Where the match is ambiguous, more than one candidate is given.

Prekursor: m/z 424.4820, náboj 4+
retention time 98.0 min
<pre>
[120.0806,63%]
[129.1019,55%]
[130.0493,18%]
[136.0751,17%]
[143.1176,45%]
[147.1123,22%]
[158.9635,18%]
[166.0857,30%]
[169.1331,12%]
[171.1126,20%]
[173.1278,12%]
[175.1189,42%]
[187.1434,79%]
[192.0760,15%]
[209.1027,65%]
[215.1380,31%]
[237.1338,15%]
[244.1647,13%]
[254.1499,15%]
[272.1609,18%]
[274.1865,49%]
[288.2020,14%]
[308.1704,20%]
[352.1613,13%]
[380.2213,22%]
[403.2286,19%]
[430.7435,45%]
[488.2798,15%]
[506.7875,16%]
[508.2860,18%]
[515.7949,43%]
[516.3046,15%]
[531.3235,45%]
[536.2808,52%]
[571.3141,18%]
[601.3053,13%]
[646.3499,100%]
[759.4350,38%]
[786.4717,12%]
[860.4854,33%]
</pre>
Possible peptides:
- AHVDLEGLTLDKEVR (99%)
Bond coverage: 11 of 14
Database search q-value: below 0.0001
Organism: Saccharomyces cerevisiae
Ion assignments: 143.1176 (int GL-CO) | 171.1126 (int GL) | 175.1189 (y1) | 187.1434 (int LT-CO) | 209.1027 (b2) | 215.1380 (int LT) | 237.1338 (int HV) | 254.1499 (int GLT-H2O) | 272.1609 (int GLT) | 274.1865 (y2) | 308.1704 (b3) | 352.1613 (int HVD) | 380.2213 (y6++) | 403.2286 (y3) | 430.7435 (y7++) | 506.7875 (y9-H2O++) | 508.2860 (a5) | 515.7949 (y9++) | 531.3235 (y4) | 536.2808 (b5) | 571.3141 (y10-H2O++) | 646.3499 (y5) | 759.4350 (y6) | 860.4854 (y7)

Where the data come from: Taxonomy: Saccharomyces cerevisiae. Sample conditions: material: whole cell lysate, affinity pulldown eluate; medium: YPD; time: mid-exponential phase. Cleaved with trypsin. Recorded on Q Exactive.